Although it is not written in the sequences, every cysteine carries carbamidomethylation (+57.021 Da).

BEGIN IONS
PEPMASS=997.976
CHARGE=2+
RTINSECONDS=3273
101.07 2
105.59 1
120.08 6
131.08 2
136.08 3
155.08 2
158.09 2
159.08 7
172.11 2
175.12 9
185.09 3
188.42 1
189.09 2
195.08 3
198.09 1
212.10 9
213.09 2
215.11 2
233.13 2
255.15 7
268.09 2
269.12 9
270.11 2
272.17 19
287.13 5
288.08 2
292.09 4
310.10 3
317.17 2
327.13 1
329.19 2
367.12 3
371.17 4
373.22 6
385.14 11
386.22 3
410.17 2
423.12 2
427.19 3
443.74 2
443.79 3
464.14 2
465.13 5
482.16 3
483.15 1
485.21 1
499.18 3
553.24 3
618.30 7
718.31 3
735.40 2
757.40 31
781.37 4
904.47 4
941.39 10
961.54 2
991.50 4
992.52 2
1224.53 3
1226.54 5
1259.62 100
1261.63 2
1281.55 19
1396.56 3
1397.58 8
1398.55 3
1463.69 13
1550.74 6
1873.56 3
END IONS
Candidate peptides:
#1 GTGQTSGFPGNSFPGMVTPR [good]
Calculated mass: 1993.9316 Da
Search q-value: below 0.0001
Protein match: OmpA-like domain-containing protein (HMPREF9195_00885, A0AA87NSX2)
Protein positions: 202-221
Order not shown by the fragments: G1-T2, G3-T5, S6-F8, P9-N11, P14-V17
Peak assignments:
* 1259.62 = y_12
* 757.40 = y_7
* 272.17 = y_2
* 175.12 = y_1
* 269.12 = internal PGN
* 159.08 = b_2
* 255.15 = y_2-NH3
* 120.08 = immonium F
* 373.22 = y_3
* 1550.74 = y_15
* 287.13 = internal TGQ
* 904.47 = y_8
* 991.50 = y_9
* 427.19 = b_5-H2O
* 718.31 = b_8-H2O
* 101.07 = immonium Q
* 189.09 = internal TS
* 155.08 = internal PG
* 131.08 = a_2
* 158.09 = y_1-NH3
* 198.09 = b_3-H2O
* 327.13 = b_4-NH3

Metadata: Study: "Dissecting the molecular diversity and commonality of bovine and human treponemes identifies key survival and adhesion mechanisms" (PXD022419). The proteins had been digested by trypsin. Instrument used: Q Exactive.